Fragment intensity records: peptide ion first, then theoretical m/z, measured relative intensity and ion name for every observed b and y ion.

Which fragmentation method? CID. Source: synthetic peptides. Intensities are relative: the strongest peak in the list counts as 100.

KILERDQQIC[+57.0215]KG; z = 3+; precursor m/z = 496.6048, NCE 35
204.134|2% y2
364.165|4% y3
378.224|5% b6(2+)
442.253|1% b7(2+)
477.249|4% y4
502.751|2% y8(2+)
506.283|1% b8(2+)
562.825|5% b9(2+)
567.272|7% y9(2+)
623.814|65% y10(2+)
642.840|11% b10(2+)
680.356|100% y11(2+)
733.366|3% y6
883.500|2% b7

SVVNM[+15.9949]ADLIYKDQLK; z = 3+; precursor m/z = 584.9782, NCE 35
187.108|4% b2
286.176|2% b3
510.808|2% y8(2+)
603.840|2% y10(2+)
677.358|2% y11(2+)
734.379|19% y12(2+)
783.913|100% y13(2+)

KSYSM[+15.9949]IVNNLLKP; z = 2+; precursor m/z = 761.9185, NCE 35
527.255|2% b9(2+)
583.797|5% b10(2+)
584.377|3% y5
640.339|3% b11(2+)
654.355|1% y11(2+)
698.420|2% y6
704.387|100% b12(2+)
726.349|2% b6
825.417|2% b7
1053.503|2% b9
1166.587|5% b10
1279.672|22% b11
1394.735|1% y12
1407.766|1% b12

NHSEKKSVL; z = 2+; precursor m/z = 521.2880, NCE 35
231.170|6% y2
234.596|21% b4(2+)
252.109|32% b2
287.700|1% y5(2+)
298.643|1% b5(2+)
318.202|2% y3
339.141|6% b3
362.690|9% b6(2+)
395.737|2% y7(2+)
406.206|11% b7(2+)
446.297|32% y4
455.741|100% b8(2+)
464.267|62% y8(2+)
468.184|10% b4
574.392|13% y5
596.279|5% b5
703.435|10% y6
724.374|9% b6
790.467|45% y7
811.406|3% b7
910.474|5% b8
927.526|1% y8

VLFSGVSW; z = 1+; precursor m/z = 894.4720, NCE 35
292.129|6% y2
360.228|3% b3
391.198|6% y3
447.260|2% b4
448.219|4% y4
504.282|21% b5
535.251|16% y5
603.350|100% b6
682.320|38% y6
690.382|53% b7

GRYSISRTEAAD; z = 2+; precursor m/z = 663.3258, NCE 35
205.082|3% y2
214.130|8% b2
276.119|2% y3
332.674|1% b6(2+)
377.193|3% b3
410.725|13% b7(2+)
461.249|4% b8(2+)
464.225|3% b4
475.233|1% y9(2+)
506.209|2% y5
525.770|58% b9(2+)
556.765|3% y10(2+)
561.289|31% b10(2+)
577.309|20% b5
596.807|100% b11(2+)
634.815|7% y11(2+)
749.342|14% y7
820.442|4% b7
862.427|8% y8
949.458|19% y9
1112.522|31% y10

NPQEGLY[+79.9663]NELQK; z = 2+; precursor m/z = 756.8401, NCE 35
275.171|3% y2
340.162|7% b3
388.255|6% y3
469.204|15% b4
494.231|3% y7(2+)
517.298|5% y4
522.742|6% y8(2+)
526.226|2% b5
587.263|1% y9(2+)
631.341|16% y5
639.310|9% b6
651.292|25% y10(2+)
699.819|100% y11(2+)
874.371|39% y6
882.339|5% b7
987.455|9% y7
996.382|1% b8
1044.476|67% y8
1125.425|5% b9
1173.519|16% y9
1238.509|5% b10
1366.568|5% b11